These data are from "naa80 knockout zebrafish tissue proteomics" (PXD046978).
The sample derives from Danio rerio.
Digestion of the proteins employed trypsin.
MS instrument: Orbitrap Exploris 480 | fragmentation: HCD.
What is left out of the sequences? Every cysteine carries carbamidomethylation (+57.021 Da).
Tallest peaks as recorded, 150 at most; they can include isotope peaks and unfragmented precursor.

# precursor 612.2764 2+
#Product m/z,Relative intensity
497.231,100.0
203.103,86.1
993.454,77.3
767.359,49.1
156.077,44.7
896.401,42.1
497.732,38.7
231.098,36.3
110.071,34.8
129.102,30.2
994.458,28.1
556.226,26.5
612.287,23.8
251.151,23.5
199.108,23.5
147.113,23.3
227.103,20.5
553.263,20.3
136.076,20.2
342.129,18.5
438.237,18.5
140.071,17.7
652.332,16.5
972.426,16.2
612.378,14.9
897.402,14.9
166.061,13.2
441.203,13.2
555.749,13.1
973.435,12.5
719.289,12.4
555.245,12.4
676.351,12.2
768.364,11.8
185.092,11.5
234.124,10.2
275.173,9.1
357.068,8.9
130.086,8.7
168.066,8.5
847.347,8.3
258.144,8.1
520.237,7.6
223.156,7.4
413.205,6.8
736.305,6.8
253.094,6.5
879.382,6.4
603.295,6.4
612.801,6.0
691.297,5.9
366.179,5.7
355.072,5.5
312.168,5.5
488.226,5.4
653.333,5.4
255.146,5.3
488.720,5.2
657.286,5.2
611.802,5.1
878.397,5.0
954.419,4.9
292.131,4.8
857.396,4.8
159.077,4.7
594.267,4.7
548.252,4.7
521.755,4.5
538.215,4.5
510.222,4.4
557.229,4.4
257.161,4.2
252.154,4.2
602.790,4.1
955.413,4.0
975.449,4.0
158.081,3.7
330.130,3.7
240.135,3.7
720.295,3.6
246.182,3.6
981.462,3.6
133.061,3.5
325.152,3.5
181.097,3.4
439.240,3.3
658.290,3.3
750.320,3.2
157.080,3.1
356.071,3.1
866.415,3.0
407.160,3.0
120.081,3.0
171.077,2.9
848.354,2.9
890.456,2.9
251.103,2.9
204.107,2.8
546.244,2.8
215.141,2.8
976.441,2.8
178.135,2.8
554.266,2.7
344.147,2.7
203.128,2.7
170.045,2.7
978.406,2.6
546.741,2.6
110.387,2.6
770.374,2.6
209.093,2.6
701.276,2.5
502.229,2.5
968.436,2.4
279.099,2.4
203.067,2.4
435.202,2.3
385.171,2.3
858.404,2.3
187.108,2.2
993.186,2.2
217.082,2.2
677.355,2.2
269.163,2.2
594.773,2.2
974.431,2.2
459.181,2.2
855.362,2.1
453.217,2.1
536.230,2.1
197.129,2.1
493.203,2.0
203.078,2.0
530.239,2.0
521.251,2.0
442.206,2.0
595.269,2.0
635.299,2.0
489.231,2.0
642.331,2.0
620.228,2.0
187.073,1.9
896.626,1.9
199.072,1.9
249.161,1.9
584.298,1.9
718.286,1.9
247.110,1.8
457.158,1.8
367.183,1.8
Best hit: TEPEDVDYQK
Confidence: firm
Elemental formula: C52H78N12O22
Monoisotopic mass: 1222.5354 Da
Precursor mass error: +2.4 ppm
Intensity explained: 58%
Bonds covered: 8 of 9
Protein: 4-hydroxy-2-oxoglutarate aldolase, mitochondrial (zgc:77082, Q6NY77)
Location: 44-53
Organism: Danio rerio
Observed mass: 1222.538 Da
Specificity: one end was not made by the enzyme
Peaks accounted for: [(147.113, "y1"), (275.173, "y2"), (438.237, "y3"), (553.263, "y4"), (652.332, "y5"), (767.359, "y6"), (896.401, "y7"), (993.454, "y8"), (497.231, "y8 2+"), (231.098, "b2"), (129.102, "y1-H2O"), (130.086, "y1-NH3"), (257.161, "y2-H2O"), (258.144, "y2-NH3"), (635.299, "y5-NH3"), (878.397, "y7-H2O"), (879.382, "y7-NH3"), (975.449, "y8-H2O"), (488.226, "y8-H2O 2+"), (488.720, "y8-NH3 2+"), (203.103, "a2"), (199.108, "EP-CO internal"), (209.093, "EP-H2O internal"), (227.103, "EP internal"), (251.103, "DY-CO internal"), (279.099, "DY internal"), (292.131, "YQ internal"), (330.130, "DVD internal"), (342.129, "PED internal"), (344.147, "EDV internal"), (407.160, "DYQ internal"), (556.226, "PEDVD internal"), (719.289, "PEDVDY internal"), (136.076, "Y immonium"), (204.107, "a2 iso1"), (439.240, "y3 iso1"), (497.732, "y8 2+ iso1"), (554.266, "y4 iso1"), (557.229, "PEDVD internal iso1"), (653.333, "y5 iso1"), (720.295, "PEDVDY internal iso1"), (768.364, "y6 iso1"), (897.402, "y7 iso1"), (994.458, "y8 iso1")]